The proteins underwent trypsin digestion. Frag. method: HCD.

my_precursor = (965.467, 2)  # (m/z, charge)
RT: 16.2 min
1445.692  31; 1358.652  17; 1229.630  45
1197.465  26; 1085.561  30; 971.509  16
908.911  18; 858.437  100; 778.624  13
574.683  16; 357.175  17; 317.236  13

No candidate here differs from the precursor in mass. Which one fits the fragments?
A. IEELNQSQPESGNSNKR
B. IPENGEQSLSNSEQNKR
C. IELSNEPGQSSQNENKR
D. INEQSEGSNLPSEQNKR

D
b and y ions matched to peaks: 2 for A, 1 for B, 1 for C and 8 for D.

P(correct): 0.99
Annotation:
b3	357.175
y7	858.437
y16 2+	908.911
y8	971.509
y9	1085.561
y11	1229.630
y12	1358.652
y13	1445.692